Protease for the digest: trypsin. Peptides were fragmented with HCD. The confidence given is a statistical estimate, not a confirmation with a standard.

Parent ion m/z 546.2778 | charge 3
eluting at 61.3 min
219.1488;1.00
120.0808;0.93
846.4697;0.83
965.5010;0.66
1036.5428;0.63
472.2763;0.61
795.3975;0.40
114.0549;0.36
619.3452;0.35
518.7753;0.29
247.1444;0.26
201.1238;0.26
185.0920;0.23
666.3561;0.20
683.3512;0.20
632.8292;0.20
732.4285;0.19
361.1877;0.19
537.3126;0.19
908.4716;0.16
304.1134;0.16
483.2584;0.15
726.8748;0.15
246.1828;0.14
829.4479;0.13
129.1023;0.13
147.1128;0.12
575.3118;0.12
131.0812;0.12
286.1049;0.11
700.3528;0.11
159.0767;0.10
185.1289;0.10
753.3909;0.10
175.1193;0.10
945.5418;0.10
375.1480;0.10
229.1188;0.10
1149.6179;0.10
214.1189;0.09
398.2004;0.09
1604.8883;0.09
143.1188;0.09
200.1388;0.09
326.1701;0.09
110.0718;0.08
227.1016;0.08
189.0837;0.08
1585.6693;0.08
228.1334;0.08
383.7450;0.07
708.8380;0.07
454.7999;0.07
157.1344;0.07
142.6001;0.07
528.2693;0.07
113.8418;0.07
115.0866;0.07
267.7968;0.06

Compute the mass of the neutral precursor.
In daltons, 1635.812, from (m/z − 1.00728) × 3.

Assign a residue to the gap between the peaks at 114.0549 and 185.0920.
The interval measures 71.0371 and matches alanine (A), residue mass 71.0371.

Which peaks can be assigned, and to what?
147.1128 (y1+ +K); 537.3126 (y4+ +SFR); 666.3561 (y5+ +E); 795.3975 (y6+ +E); 398.2004 (y6++); 908.4716 (y7+ +L); 965.5010 (y8+ +G); 483.2584 (y8++); 1036.5428 (y9+ +A); 518.7753 (y9++); 1149.6179 (y10+ +I); 575.3118 (y10++); 632.8292 (y11++ +D); 683.3512 (y12++ +T); 726.8748 (y13++ +S); 114.0549 (b1+ +[+42.0106]-A); 185.0920 (b2+ +A); 129.1023 (y1-H2O+); 753.3909 (y14-H2O++); 131.0812 (int(AS-CO)); 157.1344 (int(IA-CO)); 159.0767 (int(AS)); 185.1289 (int(IA)); 201.1238 (int(DI-CO)); 229.1188 (int(DI)); 286.1049 (int(STD-H2O)); 304.1134 (int(STD)); 375.1480 (int(ASTD)); 120.0808 (F immonium)

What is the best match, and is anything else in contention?
[+42.0106]-AASTDIAGLEESFRK
Conf.: 99%
Likely interfering peptide: FVNLFPEVK (2+, m/z 546.81): 246.1828 (y2+); 247.1444 (b2+); 361.1877 (b3+); 472.2763 (y4+); 619.3452 (y5+); 732.4285 (y6+); 846.4697 (y7+); 945.5418 (y8+)